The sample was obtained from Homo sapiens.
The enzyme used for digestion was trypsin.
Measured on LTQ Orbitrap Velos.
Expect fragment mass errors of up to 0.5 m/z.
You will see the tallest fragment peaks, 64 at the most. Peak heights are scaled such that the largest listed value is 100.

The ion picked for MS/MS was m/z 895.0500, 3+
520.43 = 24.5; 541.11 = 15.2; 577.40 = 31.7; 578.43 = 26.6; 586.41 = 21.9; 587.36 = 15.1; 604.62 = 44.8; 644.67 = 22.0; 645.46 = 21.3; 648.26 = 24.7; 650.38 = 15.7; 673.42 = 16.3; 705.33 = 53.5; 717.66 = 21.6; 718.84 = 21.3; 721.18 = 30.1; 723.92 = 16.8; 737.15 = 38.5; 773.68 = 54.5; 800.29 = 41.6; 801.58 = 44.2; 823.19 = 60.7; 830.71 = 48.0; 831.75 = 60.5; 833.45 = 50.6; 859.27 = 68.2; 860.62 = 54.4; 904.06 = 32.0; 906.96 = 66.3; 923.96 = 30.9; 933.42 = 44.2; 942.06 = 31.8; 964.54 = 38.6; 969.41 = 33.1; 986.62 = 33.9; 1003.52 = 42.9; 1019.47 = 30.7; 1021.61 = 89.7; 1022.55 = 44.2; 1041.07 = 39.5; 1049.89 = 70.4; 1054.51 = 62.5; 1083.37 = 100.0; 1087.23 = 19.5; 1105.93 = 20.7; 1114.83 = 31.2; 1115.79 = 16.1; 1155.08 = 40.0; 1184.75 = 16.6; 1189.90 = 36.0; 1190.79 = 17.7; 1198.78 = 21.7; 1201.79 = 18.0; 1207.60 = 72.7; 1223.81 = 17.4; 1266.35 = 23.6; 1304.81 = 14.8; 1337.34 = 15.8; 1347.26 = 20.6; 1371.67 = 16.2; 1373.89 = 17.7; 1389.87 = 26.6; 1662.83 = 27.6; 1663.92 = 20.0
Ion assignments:
- 1021.61: y12
- 1207.60: y13
- 1049.89: y23²⁺
- 823.19: b17-H2O²⁺
- 860.62: b18²⁺
- 705.33: y8
- 604.62: y13²⁺
- 1022.55: y12 13C
- 801.58: b9
- 964.54: y11
- 986.62: b11
- 904.06: b19²⁺
- 942.06: y20²⁺
- 577.40: y6
- 1662.83: b17
- 1389.87: b15
- 648.26: y7 or y14²⁺
- 586.41: b6
- 1663.92: b17 13C
- 1201.79: b13
- 673.42: b7
- 1371.67: b15-H2O
- 1304.81: y28-H2O²⁺
Top candidate: GGGVWESGAANSQSTSWGSGN(+0.98)GANSGGSR
Match confidence: fairly confident, 85%
Monoisotopic mass: 2682.1291 Da; Error: -0.3 ppm; Backbone bonds with an ion: 12 of 28; Source protein: Trinucleotide repeat-containing gene 6A protein (TNRC6A, Q8NDV7); Protein positions: 570-598; Species: Homo sapiens; Observed mass: 2682.128 Da